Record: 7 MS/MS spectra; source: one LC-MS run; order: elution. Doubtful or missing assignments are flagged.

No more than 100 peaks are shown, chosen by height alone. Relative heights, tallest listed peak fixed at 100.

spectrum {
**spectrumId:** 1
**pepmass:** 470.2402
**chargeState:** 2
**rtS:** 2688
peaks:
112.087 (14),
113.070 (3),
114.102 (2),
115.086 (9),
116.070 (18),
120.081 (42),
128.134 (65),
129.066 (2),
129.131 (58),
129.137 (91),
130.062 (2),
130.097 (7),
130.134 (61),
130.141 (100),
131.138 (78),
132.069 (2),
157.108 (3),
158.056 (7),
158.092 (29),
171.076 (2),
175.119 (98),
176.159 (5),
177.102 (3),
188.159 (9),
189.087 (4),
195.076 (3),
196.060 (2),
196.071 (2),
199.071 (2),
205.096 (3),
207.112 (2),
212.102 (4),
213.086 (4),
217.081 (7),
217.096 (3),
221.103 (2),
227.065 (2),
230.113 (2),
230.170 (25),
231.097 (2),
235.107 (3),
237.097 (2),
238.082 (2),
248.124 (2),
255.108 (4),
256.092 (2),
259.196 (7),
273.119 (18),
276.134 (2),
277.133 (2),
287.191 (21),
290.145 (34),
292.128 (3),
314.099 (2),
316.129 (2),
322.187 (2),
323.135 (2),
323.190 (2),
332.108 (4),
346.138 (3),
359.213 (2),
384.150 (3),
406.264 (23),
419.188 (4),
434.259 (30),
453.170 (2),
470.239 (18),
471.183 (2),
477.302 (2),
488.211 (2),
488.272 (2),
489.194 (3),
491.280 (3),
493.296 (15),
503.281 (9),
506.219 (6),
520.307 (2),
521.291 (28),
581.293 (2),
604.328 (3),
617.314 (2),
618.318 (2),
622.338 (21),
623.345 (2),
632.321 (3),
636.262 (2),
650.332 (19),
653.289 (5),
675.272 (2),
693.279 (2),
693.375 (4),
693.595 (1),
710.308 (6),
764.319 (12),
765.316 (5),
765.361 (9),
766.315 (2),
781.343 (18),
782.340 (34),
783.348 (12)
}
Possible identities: no reliable match

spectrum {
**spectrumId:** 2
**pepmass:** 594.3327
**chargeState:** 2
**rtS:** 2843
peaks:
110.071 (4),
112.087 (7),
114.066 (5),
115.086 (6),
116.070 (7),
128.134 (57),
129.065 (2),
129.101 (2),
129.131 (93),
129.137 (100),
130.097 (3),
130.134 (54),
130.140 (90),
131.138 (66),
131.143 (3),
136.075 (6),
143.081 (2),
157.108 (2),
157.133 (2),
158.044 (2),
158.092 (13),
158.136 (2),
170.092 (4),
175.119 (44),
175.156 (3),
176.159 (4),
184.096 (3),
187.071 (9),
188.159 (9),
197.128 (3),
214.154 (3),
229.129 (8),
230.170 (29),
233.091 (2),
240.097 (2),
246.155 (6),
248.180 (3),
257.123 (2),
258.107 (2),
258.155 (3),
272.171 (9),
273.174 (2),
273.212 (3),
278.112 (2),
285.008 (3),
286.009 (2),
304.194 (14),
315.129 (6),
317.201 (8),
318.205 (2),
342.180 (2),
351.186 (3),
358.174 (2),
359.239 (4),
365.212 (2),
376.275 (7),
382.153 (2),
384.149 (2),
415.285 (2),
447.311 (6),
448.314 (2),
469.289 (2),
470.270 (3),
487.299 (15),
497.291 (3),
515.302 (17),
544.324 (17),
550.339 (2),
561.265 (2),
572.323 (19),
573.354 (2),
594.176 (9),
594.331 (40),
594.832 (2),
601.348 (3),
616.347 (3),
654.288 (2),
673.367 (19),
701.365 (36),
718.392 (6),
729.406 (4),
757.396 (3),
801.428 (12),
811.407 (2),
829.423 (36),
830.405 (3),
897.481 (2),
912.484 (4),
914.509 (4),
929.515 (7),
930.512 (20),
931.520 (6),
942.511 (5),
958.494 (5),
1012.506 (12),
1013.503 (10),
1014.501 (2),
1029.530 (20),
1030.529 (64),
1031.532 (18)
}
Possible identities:
1) [TMT6plex]-GK[Succinyl]GEQIAR (confidence 0.90)
Modifications: a TMT 6/10/11-plex tag on the N-terminus and succinylation on K2
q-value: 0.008
From protein: Ras-related protein Rab-10 (RAB10, P61026)
Protein positions: 135-142
Explained peaks:
ion	m/z
reporter	129.137
reporter	129.131
reporter	130.140
reporter	131.138
reporter	128.134
reporter	130.134
y1	175.119
prec(2+)	594.331
b5	829.423
b4	701.365
cleaved tag	230.170
y6	673.367
b3	572.323
a3	544.324
b2	515.302
y4	487.299
y1-NH3	158.092
a5	801.428
y2-NH3	229.129
immonium R-NH3	112.087
y2	246.155
GEQ internal	315.129
b6	942.511
a6	914.509
y3	359.239
b2-H2O	497.291
y4-NH3	470.270
reporter	131.143
b4(2+)	351.186
y4-H2O	469.289
b4-H2O(2+)	342.180
y1-H2O	157.108
prec(2+)+i	594.832
b5-H2O	811.407

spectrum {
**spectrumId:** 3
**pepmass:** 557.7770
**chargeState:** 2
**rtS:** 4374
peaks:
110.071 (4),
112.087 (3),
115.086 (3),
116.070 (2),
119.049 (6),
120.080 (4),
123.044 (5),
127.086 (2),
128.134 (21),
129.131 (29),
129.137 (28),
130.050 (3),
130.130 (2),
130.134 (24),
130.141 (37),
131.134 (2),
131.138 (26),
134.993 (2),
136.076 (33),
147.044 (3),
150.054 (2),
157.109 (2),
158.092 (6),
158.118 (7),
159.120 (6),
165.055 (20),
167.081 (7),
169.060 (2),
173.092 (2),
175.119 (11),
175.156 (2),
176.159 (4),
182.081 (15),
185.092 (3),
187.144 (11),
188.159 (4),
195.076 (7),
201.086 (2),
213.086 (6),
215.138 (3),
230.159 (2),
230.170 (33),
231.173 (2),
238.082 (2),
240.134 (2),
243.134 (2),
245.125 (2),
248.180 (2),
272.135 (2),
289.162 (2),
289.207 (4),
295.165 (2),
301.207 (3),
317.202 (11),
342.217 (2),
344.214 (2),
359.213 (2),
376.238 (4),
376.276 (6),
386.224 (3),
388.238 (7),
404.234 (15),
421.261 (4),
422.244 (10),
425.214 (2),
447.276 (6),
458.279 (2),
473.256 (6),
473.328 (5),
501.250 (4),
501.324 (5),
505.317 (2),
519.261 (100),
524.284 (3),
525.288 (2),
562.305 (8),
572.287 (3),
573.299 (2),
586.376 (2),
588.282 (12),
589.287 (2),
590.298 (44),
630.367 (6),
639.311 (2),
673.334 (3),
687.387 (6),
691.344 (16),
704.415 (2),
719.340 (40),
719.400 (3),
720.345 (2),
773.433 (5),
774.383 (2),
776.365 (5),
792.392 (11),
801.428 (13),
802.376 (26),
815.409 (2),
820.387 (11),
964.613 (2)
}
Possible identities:
1) [TMT6plex]-SSN[Deamidated]AETLY (confidence 0.99)
Modifications: a TMT 6/10/11-plex tag on the N-terminus and deamidation on N3
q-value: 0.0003
From protein: Proteasome activator complex subunit 3 (PSME3, P61289)
Protein positions: 247-254
Explained peaks:
ion	m/z
b3	519.261
b4	590.298
b5	719.340
reporter	130.141
cleaved tag	230.170
immonium Y	136.076
reporter	129.131
reporter	129.137
reporter	131.138
b6-H2O	802.376
reporter	130.134
reporter	128.134
a5	691.344
b2	404.234
y1	182.081
a6	792.392
b1	317.202
TL-CO internal	187.144
b6	820.387
a4	562.305
b3-H2O	501.250
a2	376.238
a1	289.207
b2-H2O	386.224
b4-H2O	572.287
TL internal	215.138
AE internal	201.086
y2	295.165
reporter	131.134
reporter	130.130
AE-CO internal	173.092
cleaved tag+i	231.173
b5+i	720.345

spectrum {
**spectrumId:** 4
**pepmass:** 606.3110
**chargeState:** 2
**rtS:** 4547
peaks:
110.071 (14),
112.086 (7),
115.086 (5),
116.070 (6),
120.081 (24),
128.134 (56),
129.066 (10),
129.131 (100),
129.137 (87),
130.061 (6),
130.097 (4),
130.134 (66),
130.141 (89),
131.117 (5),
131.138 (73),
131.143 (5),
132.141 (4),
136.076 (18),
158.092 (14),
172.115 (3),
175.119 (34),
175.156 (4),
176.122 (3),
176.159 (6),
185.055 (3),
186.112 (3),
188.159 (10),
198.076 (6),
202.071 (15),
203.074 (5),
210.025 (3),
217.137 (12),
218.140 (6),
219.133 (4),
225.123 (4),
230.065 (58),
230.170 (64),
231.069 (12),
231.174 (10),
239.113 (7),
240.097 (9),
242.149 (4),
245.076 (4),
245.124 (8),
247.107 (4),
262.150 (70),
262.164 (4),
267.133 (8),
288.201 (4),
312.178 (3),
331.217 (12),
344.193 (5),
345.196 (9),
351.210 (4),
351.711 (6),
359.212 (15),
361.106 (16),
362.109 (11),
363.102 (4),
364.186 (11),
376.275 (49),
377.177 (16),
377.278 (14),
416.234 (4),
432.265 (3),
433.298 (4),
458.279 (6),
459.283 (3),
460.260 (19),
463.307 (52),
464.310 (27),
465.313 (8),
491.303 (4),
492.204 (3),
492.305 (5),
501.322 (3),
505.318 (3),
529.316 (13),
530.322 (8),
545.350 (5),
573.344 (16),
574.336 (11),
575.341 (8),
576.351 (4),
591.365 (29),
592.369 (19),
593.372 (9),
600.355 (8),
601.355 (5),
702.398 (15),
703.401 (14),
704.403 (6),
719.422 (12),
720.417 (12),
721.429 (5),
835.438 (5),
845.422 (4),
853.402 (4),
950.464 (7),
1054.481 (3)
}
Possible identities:
1) [TMT6plex]-ETLFN[Deamidated]DSR (confidence 0.99)
Modifications: a TMT 6/10/11-plex tag on the N-terminus and deamidation on N5
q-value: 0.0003
From protein: GRIP1-associated protein 1 (GRIPAP1, Q4V328)
Protein positions: 250-257
Explained peaks:
ion	m/z
reporter	129.131
reporter	130.141
reporter	129.137
reporter	131.138
y2	262.150
reporter	130.134
cleaved tag	230.170
reporter	128.134
y1	175.119
immonium F	120.081
b2	460.260
y3	377.177
b3	573.344
b4-H2O	702.398
b1	359.212
y1-NH3	158.092
b4	720.417
a1	331.217
cleaved tag+i	231.174
y2-NH3	245.124
immonium R-NH3	112.086
b6	950.464
reporter	131.143
a3	545.350
b5	835.438
reporter+i	132.141
y7	853.402
y4	492.204
a2	432.265
y1+i	176.122

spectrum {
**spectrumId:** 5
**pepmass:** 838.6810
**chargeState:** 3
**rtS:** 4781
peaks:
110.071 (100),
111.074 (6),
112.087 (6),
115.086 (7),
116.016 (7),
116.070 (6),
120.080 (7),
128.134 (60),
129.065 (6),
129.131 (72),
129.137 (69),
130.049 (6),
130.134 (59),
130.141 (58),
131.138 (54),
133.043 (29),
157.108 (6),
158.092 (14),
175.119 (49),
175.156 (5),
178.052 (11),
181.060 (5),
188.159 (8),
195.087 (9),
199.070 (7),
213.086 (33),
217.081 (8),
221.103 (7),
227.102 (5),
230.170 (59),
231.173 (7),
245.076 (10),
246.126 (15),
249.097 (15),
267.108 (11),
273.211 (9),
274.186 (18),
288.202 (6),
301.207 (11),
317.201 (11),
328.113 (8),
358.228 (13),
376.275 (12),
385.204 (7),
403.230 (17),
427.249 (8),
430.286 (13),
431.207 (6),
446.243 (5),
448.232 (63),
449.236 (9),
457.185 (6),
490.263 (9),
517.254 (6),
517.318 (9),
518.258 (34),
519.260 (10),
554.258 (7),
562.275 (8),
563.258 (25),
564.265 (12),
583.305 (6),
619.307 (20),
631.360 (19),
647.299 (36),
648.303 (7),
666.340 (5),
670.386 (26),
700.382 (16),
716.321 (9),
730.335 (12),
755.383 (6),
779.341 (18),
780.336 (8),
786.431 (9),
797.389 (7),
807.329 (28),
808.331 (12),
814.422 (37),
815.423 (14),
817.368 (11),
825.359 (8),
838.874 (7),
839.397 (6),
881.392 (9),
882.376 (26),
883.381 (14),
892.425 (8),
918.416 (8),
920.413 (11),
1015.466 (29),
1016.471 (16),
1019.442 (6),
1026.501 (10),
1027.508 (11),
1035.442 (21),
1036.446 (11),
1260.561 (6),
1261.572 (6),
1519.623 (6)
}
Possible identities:
1) [TMT6plex]-AGC[Carbamidomethyl]EC[Carbamidomethyl]LN[Deamidated]ESDEHGFDN[Deamidated]C[Carbamidomethyl]LR (confidence 0.95)
Modifications: a TMT 6/10/11-plex tag on the N-terminus, carbamidomethylation on C3, carbamidomethylation on C5, deamidation on N7, deamidation on N16 and carbamidomethylation on C17
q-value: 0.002
From protein: Thioredoxin-like protein 1 (TXNL1, O43396)
Protein positions: 133-151
Explained peaks:
ion	m/z
immonium H	110.071
reporter	129.131
reporter	129.137
y3	448.232
reporter	128.134
reporter	130.134
cleaved tag	230.170
reporter	130.141
reporter	131.138
y1	175.119
b4	647.299
b3	518.258
immonium C(cam)	133.043
b5	807.329
y7	882.376
y4	563.258
b7	1035.442
a4	619.307
a5	779.341
y1-NH3	158.092
y7+i	883.381
b2	358.228
b5+i	808.331
y4+i	564.265
b1	301.207
b7+i	1036.446
b6	920.413
b3+i	519.260
a1	273.211
y3+i	449.236
a3	490.263
y6	825.359
a6	892.425
cleaved tag+i	231.173
b4+i	648.303
immonium F	120.080
immonium H+i	111.074
y3-NH3	431.207
HGFD internal	457.185
y8	1019.442
y2	288.202
immonium R-NH3	112.087
y1-H2O	157.108

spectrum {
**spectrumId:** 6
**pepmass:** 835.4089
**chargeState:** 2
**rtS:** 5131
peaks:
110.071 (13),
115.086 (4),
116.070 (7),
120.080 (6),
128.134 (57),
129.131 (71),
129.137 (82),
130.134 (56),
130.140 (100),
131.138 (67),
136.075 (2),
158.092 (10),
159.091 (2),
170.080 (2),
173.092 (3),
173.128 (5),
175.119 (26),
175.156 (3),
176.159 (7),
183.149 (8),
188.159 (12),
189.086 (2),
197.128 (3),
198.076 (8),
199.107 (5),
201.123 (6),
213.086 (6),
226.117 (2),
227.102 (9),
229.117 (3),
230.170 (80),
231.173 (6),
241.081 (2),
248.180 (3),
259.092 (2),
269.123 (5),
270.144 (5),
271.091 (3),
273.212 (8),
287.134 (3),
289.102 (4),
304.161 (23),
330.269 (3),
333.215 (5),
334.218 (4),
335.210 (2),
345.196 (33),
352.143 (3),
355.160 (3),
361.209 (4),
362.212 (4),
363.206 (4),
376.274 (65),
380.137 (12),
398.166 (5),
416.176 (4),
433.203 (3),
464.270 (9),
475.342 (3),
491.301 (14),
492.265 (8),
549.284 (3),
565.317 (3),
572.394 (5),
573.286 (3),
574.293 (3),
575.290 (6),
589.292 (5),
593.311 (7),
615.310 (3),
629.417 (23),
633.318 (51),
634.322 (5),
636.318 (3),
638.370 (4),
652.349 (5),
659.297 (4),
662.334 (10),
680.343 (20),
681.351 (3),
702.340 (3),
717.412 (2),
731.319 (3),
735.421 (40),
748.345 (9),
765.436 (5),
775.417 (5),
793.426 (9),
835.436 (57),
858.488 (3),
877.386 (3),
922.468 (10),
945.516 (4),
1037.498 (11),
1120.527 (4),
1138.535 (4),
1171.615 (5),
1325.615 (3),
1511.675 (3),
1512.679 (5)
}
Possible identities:
1) [TMT6plex]-DFTSLEN[Deamidated]TVEER (confidence 0.99)
Modifications: a TMT 6/10/11-plex tag on the N-terminus and deamidation on N7
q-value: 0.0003
From protein: Cytoskeleton-associated protein 4 (CKAP4, Q07065)
Protein positions: 229-240
Explained peaks:
ion	m/z
reporter	130.140
reporter	129.137
cleaved tag	230.170
reporter	129.131
reporter	131.138
reporter	128.134
reporter	130.134
y5	633.318
b1	345.196
y1	175.119
y2	304.161
b4	680.343
b7	1037.498
b4-H2O	662.334
y1-NH3	158.092
b6	922.468
a2	464.270
y6	748.345
b5	793.426
b2	492.265
b3	593.311
cleaved tag+i	231.173
immonium F	120.080
y5+i	634.322
b5-H2O	775.417
a4	652.349
a5	765.436
b8-H2O	1120.527
y3-NH3	416.176
b8	1138.535
y6-NH3	731.319
y3	433.203
y11	1325.615
a3	565.317
b4+i	681.351
y5-H2O	615.310
y2-NH3	287.134
y7	877.386

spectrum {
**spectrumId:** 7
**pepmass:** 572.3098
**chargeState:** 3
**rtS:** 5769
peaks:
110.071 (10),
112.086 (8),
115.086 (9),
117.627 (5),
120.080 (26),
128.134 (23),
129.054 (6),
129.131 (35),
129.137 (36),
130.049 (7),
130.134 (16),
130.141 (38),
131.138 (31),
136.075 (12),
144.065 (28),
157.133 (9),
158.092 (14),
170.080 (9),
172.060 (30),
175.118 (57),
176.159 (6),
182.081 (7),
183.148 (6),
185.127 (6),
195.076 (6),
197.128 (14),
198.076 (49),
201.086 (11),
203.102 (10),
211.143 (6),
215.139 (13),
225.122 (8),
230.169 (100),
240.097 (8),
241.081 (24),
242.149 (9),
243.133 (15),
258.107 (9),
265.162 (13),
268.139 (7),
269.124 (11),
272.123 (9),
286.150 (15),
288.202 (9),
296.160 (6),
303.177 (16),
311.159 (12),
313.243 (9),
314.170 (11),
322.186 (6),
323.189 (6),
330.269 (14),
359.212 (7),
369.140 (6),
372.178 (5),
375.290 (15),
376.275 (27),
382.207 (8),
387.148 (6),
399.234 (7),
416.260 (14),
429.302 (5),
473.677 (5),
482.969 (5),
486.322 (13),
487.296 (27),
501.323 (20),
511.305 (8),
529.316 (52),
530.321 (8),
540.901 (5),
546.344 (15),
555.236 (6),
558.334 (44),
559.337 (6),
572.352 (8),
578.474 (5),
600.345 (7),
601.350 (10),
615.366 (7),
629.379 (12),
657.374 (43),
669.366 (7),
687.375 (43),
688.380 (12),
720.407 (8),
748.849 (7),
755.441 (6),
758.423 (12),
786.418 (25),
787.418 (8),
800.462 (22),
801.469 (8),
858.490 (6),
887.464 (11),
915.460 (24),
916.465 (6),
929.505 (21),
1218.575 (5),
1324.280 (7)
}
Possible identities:
1) [TMT6plex]-AK[Succinyl]QEELEAALQR (confidence 0.90)
Modifications: a TMT 6/10/11-plex tag on the N-terminus and succinylation on K2
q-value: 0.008
From protein: Keratin, type II cytoskeletal 7 (KRT7, P08729)
Protein positions: 352-363
Explained peaks:
ion	m/z
cleaved tag	230.169
y1	175.118
b2	529.316
y5	558.334
b3	657.374
y6	687.375
reporter	130.141
reporter	129.137
reporter	129.131
reporter	131.138
y4	487.296
b4	786.418
b5	915.460
reporter	128.134
y7	800.462
y8	929.505
a2	501.323
y2	303.177
reporter	130.134
y2-NH3	286.150
y3	416.260
y1-NH3	158.092
b2(2+)	265.162
y6+i	688.380
a3	629.379
a4	758.423
a5	887.464
LEA internal	314.170
EAA internal	272.123
b2+i	530.321
y7+i	801.469
immonium R-NH3	112.086
b2-H2O	511.305
b4+i	787.418
y3-NH3	399.234
y6-H2O	669.366
QEE-H2O internal	369.140
y5+i	559.337
LEA-H2O internal	296.160
QEE internal	387.148
b5+i	916.465
EEL internal	372.178

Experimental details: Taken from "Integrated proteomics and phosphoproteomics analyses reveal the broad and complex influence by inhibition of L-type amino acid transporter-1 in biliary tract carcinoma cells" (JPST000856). Taxon: Homo sapiens. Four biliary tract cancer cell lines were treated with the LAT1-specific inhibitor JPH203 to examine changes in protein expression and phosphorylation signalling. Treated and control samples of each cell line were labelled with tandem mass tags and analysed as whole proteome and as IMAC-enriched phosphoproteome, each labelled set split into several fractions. The proteins had been digested by trypsin. Recorded on Q Exactive.